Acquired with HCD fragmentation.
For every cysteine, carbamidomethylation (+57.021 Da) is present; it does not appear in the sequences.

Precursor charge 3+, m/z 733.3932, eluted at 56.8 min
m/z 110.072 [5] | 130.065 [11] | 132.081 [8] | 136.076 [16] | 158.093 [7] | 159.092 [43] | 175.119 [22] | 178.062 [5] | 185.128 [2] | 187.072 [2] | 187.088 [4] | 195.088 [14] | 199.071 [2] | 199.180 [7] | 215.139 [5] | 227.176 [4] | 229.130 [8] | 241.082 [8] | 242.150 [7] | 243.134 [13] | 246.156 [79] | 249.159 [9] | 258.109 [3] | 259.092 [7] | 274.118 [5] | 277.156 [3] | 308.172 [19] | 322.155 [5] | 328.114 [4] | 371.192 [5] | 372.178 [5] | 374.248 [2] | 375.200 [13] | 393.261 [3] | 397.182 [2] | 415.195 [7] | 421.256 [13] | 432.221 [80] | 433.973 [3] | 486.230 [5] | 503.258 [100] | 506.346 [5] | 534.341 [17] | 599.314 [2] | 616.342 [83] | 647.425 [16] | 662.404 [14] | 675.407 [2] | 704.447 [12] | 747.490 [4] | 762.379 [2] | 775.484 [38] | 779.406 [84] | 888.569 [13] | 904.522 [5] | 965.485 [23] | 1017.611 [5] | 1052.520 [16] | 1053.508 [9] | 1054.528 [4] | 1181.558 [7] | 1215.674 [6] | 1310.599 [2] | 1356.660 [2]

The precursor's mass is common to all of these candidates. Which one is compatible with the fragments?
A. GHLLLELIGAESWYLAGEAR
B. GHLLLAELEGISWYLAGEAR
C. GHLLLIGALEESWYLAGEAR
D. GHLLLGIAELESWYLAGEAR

Best fit: C
The counts of b and y ions that match are 15 for A, 13 for B, 20 for C and 18 for D.

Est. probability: 0.99
Fragment ions:
y1 175.119
y2 246.156
y3 375.200
y4 432.221
y5 503.258
y6 616.342
y7 779.406
y8 965.485
y9 1052.520
y10 1181.558
y11 1310.599
b2 195.088
b3 308.172
b4 421.256
b5 534.341
b6 647.425
b7 704.447
b8 775.484
b9 888.569
b10 1017.611
y1-NH3 158.093
y2-NH3 229.130
y4-NH3 415.195
y5-NH3 486.230
y6-NH3 599.314
y7-NH3 762.379
b12-H2O 1215.674
a4 393.261
a5 506.346
a8 747.490
internal AL 185.128
internal GE 187.072
internal LL-CO 199.180
internal LE-CO 215.139
internal LL 227.176
internal EE-H2O 241.082
internal IGA 242.150
internal LE 243.134
internal YL-CO 249.159
internal AGE 258.109
internal EE 259.092
internal SW 274.118
internal YL 277.156
internal GALE 371.192
internal LEE 372.178
imm. H 110.072
imm. Y 136.076
imm. W 159.092